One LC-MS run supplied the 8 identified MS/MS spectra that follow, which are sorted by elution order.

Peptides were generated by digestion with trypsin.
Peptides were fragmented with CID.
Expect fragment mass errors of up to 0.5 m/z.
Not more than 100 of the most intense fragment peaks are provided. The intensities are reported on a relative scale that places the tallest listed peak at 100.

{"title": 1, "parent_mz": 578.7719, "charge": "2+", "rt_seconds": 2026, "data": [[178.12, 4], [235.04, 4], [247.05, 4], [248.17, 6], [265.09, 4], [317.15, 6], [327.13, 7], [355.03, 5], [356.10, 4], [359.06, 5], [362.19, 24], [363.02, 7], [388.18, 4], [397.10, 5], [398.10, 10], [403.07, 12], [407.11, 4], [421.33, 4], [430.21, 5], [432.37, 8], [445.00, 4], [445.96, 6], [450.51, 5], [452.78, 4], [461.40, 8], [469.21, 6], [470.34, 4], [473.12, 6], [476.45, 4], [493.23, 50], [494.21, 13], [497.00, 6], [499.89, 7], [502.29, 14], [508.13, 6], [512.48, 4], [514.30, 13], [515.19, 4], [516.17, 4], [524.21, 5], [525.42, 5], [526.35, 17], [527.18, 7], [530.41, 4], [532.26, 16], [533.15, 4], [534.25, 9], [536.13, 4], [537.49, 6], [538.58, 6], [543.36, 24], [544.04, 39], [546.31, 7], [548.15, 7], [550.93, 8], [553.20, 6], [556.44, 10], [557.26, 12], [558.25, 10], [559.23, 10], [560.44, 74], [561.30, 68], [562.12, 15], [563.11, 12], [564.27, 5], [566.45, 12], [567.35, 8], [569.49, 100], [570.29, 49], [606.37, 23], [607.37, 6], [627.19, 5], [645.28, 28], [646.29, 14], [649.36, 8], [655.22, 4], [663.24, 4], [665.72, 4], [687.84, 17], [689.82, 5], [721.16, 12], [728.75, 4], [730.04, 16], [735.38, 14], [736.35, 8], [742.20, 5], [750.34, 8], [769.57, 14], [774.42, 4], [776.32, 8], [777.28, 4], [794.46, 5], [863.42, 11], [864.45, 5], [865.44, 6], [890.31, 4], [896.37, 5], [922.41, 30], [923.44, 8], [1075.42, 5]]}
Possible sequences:
* AYGDTFNAAAR: 0.95
Precursor mass error: -1.4 ppm
Intensity explained: 21%
Observed mass: 1155.529 Da
Fragment matches: 235.04 = b2, 317.15 = y3, 388.18 = y4, 407.11 = b4, 502.29 = y5, 508.13 = b5, 543.36 = y10^2, 569.49 = p-H2O^2, 649.36 = y6, 655.22 = b6, 750.34 = y7, 769.57 = b7, 865.44 = y8, 922.41 = y9, 923.44 = y9 M+1

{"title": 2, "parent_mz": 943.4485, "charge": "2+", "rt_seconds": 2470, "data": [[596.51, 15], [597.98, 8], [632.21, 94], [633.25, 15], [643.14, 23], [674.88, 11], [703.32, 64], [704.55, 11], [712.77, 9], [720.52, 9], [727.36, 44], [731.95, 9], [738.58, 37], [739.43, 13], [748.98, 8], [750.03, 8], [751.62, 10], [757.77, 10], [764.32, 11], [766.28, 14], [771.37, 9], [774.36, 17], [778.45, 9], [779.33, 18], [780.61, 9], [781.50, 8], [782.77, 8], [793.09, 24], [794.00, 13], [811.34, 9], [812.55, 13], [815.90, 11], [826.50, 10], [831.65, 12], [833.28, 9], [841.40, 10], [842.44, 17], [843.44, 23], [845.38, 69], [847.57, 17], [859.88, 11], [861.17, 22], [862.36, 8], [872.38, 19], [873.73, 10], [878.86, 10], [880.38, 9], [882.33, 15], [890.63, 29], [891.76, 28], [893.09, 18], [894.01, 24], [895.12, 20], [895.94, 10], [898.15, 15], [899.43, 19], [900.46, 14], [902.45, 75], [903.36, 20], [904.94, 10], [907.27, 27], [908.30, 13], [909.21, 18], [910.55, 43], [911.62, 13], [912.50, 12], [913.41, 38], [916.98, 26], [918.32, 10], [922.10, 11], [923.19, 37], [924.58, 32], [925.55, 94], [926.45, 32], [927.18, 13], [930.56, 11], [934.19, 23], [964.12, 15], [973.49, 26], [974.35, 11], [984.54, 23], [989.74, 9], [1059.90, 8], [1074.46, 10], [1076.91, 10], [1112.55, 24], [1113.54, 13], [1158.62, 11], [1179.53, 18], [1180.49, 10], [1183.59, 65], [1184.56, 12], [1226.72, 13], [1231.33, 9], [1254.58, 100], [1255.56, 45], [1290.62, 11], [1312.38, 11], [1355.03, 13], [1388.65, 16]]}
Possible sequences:
* AAEAQTAQAAAQAAPAAAESS: 0.90
Precursor mass error: +0.6 ppm
Intensity explained: 32%
Observed mass: 1884.882 Da
Fragment matches: 632.21 = y7, 633.25 = y7 M+1, 703.32 = y8, 771.37 = b8, 774.36 = y9, 842.44 = b9, 902.45 = y10, 903.36 = y10 M+1, 913.41 = b10, 973.49 = y11, 974.35 = y11 M+1, 984.54 = b11, 1112.55 = b12, 1113.54 = b12 M+1, 1183.59 = b13, 1184.56 = b13 M+1, 1254.58 = b14, 1255.56 = b14 M+1

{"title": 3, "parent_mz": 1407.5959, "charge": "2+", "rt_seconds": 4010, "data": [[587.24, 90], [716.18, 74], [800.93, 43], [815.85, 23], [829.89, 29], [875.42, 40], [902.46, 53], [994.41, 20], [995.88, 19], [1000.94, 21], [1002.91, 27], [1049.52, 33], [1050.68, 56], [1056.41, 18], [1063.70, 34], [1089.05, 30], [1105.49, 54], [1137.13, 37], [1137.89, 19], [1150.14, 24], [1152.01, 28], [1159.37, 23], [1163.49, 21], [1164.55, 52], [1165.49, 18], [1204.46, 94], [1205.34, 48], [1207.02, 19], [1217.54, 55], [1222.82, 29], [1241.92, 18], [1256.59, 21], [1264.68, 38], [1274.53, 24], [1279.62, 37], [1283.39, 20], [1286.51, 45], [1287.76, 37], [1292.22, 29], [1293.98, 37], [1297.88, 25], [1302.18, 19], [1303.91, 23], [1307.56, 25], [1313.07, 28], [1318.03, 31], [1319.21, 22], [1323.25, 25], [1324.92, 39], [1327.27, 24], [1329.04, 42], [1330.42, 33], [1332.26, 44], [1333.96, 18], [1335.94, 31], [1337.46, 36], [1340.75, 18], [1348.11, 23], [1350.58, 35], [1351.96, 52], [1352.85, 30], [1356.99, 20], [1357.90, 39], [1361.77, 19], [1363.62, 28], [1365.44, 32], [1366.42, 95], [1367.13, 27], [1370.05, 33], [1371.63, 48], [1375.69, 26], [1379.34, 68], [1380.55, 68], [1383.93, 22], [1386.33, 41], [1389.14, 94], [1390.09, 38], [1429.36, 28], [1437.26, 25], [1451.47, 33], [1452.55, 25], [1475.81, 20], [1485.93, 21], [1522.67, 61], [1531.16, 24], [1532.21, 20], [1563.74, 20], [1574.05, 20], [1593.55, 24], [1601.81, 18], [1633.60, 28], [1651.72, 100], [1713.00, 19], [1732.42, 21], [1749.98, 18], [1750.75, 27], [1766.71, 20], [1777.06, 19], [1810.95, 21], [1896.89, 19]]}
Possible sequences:
* DLDQEYEGNVEATGEDFSVEPADER: 0.99
Precursor mass error: -0.5 ppm
Intensity explained: 20%
Observed mass: 2813.177 Da
Fragment matches: 587.24 = y5, 716.18 = y6, 902.46 = y8, 1049.52 = y9, 1163.49 = b10, 1164.55 = y10, 1165.49 = y10 M+1, 1274.53 = b11-H2O, 1350.58 = y12, 1363.62 = b12, 1451.47 = y13, 1452.55 = y13 M+1, 1522.67 = y14, 1651.72 = y15, 1750.75 = y16

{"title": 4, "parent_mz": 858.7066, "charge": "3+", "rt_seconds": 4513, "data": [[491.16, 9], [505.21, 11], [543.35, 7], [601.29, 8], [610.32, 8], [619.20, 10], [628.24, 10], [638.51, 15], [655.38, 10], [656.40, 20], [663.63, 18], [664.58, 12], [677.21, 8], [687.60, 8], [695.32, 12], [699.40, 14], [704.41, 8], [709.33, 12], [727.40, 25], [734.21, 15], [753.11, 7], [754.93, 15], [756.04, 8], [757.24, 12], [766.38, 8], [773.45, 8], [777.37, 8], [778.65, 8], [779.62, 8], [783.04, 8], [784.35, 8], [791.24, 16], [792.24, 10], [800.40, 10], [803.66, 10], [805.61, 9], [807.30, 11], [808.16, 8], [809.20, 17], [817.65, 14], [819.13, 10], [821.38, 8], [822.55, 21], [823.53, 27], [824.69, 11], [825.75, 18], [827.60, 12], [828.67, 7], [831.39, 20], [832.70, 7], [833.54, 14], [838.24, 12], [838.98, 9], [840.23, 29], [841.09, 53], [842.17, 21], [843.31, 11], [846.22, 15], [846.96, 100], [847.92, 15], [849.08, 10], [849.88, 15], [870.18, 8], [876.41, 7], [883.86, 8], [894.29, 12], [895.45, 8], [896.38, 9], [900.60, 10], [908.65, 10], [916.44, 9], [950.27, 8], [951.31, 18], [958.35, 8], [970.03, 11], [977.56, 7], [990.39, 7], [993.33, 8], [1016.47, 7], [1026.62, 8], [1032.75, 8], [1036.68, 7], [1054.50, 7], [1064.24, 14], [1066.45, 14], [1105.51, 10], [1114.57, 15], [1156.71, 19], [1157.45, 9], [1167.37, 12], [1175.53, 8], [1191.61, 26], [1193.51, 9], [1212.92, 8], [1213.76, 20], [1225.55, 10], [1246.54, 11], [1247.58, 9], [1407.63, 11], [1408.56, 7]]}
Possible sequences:
* QC[+57.0215]SELFEGLETLTDC[+57.0215]GGGDGTTAR: 0.90
Precursor mass error: -1.2 ppm
Intensity explained: 22%
Observed mass: 2573.098 Da
Fragment matches: 505.21 = y5 or b4, 601.29 = b5-NH3, 677.21 = y7, 704.41 = b12^2, 734.21 = y8, 754.93 = b13^2, 791.24 = y9, 792.24 = y9 M+1, 841.09 = y17^2, 876.41 = b7-H2O, 894.29 = b7, 895.45 = b7 M+1, 951.31 = y10 or b8, 1064.24 = b9 or b20^2, 1066.45 = y11, 1114.57 = b21^2, 1167.37 = y12, 1175.53 = b10-H2O, 1193.51 = b10, 1407.63 = b12, 1408.56 = b12 M+1

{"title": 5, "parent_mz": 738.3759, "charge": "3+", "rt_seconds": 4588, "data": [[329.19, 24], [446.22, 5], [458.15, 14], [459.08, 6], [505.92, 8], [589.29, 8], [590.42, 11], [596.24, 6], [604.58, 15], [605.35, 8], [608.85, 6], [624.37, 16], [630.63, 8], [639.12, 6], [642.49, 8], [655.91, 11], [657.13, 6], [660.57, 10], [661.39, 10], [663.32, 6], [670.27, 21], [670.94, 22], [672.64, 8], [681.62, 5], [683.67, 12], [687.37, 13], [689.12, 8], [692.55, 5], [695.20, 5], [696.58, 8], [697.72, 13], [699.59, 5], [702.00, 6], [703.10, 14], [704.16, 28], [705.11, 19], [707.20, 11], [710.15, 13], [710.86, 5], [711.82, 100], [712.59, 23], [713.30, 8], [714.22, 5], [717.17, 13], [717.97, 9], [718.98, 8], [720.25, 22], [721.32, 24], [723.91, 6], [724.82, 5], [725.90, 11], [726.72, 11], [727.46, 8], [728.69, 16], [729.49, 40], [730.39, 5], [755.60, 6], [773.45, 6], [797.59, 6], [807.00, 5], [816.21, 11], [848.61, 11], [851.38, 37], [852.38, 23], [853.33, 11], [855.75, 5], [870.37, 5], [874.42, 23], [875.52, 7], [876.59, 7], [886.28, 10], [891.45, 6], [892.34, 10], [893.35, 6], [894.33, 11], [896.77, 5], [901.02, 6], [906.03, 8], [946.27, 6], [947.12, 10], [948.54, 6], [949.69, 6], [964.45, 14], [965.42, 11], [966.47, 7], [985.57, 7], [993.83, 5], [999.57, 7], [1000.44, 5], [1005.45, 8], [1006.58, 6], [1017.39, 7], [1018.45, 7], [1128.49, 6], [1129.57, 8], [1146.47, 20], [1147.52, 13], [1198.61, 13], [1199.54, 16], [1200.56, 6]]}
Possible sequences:
* GFVVDGEAVMPTPEEVVAAAPK: 0.90
Precursor mass error: -1.2 ppm
Intensity explained: 13%
Observed mass: 2212.106 Da
Fragment matches: 505.92 = y10^2, 670.27 = y13^2, 704.16 = b7, 720.25 = y14^2, 755.60 = y15^2, 848.61 = y17^2, 874.42 = b9, 875.52 = b9 M+1, 906.03 = y18^2, 1005.45 = b10, 1006.58 = b10 M+1

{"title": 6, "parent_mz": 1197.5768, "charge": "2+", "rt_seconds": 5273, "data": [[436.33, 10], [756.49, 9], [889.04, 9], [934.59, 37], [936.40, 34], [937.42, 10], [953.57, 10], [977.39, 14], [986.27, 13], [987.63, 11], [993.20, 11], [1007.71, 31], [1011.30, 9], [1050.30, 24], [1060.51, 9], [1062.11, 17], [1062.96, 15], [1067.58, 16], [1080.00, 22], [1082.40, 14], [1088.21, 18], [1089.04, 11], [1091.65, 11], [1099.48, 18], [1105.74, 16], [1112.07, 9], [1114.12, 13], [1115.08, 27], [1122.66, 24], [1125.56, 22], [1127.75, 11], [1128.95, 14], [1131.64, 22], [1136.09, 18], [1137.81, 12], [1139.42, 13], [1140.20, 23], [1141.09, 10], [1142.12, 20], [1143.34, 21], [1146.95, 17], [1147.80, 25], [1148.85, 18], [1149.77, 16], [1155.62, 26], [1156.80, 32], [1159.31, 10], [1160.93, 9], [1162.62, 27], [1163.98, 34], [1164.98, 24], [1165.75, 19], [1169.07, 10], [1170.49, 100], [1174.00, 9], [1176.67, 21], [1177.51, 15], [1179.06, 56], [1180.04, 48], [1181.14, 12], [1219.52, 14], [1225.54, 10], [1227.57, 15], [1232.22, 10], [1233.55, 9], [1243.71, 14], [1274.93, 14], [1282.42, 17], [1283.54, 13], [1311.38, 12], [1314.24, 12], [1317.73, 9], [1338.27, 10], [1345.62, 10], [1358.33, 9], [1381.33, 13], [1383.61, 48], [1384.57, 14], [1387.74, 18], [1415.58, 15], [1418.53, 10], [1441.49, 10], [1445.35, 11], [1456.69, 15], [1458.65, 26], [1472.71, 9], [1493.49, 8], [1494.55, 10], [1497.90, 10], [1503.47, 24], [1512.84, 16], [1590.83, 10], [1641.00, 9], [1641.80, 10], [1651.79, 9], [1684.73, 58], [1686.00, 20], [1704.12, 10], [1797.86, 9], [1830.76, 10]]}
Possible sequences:
* IVGVDLISDVTC[+57.0215]DAPYEWVDK: 0.99
Precursor mass error: -2.9 ppm
Intensity explained: 18%
Observed mass: 2393.139 Da
Fragment matches: 936.40 = y7, 937.42 = y7 M+1, 1007.71 = y8, 1091.65 = y19^2, 1122.66 = y9, 1282.42 = y10, 1283.54 = y10 M+1, 1383.61 = y11, 1384.57 = y11 M+1, 1387.74 = b13, 1458.65 = b14, 1684.73 = y14, 1797.86 = y15

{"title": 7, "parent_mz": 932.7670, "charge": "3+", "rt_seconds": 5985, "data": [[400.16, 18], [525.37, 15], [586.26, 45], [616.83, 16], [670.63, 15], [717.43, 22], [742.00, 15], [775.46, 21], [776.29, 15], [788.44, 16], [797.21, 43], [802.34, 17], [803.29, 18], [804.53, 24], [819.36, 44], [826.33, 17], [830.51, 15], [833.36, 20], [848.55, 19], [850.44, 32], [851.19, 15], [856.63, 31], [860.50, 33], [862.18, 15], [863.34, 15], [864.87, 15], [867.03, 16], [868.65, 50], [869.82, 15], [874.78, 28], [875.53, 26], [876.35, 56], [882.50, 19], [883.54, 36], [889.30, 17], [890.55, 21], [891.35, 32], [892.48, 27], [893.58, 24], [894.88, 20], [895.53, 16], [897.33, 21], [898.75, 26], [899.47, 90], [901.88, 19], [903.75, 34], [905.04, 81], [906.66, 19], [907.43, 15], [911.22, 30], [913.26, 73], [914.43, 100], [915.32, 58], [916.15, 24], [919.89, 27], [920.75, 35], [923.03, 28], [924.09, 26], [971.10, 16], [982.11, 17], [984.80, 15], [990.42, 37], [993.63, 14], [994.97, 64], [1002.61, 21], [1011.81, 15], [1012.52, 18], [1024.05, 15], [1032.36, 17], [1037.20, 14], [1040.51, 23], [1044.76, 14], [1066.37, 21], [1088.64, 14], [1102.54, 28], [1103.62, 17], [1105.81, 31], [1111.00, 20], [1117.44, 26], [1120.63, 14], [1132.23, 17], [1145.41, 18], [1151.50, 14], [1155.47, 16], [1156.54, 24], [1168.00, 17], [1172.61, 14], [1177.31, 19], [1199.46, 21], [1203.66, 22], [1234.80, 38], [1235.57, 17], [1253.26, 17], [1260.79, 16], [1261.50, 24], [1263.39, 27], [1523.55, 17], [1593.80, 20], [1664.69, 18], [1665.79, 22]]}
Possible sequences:
* LVFESPEDAEEYLAAAAC[+57.0215]LMGEAGPR: 0.90
Precursor mass error: +0.3 ppm
Intensity explained: 27%
Observed mass: 2795.279 Da
Fragment matches: 400.16 = y4, 586.26 = y6, 717.43 = y7, 797.21 = b14^2, 802.34 = b7, 830.51 = y8, 868.65 = b16^2, 899.47 = b8-H2O, 903.75 = b17^2, 905.04 = y17^2, 990.42 = y9, 1040.51 = b19^2, 1105.81 = b20^2, 1111.00 = y21^2, 1117.44 = b10, 1203.66 = y12, 1234.80 = b23^2, 1263.39 = b24^2, 1593.80 = b14, 1664.69 = b15, 1665.79 = b15 M+1

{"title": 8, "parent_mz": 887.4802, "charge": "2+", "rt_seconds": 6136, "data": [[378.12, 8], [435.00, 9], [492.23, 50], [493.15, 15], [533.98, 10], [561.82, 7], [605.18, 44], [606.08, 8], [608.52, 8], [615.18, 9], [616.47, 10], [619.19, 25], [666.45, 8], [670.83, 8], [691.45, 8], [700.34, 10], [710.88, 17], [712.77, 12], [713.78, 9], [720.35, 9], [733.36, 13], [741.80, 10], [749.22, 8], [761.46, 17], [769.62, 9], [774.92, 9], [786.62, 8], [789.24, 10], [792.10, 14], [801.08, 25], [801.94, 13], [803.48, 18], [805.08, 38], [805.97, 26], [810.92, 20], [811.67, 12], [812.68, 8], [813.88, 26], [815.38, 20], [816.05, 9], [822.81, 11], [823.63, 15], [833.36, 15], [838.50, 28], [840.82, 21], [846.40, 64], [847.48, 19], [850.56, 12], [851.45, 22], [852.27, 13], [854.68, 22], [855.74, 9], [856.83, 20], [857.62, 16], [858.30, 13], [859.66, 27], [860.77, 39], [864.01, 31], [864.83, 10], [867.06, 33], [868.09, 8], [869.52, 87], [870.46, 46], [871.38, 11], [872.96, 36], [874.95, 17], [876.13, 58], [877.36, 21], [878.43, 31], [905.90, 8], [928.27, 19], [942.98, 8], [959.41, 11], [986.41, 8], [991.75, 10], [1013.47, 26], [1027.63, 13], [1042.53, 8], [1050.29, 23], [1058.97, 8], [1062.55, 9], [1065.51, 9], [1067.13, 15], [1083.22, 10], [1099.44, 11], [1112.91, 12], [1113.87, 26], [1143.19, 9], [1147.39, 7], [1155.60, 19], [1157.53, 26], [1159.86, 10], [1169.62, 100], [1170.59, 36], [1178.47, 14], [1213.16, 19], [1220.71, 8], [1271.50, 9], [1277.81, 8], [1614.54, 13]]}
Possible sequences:
* [+42.0106]-MFGGGLPIIGGIGGLTGSK: 0.99
Precursor mass error: -2.1 ppm
Intensity explained: 27%
Observed mass: 1772.946 Da
Fragment matches: 378.12 = b3, 435.00 = b4, 492.23 = b5, 493.15 = b5 M+1, 605.18 = b6, 606.08 = b6 M+1, 619.19 = y7, 789.24 = y9, 801.08 = y18^2, 815.38 = b8, 846.40 = y10, 847.48 = y10 M+1, 878.43 = p-H2O^2, 959.41 = y11, 1042.53 = b11, 1155.60 = b12, 1169.62 = y13, 1170.59 = y13 M+1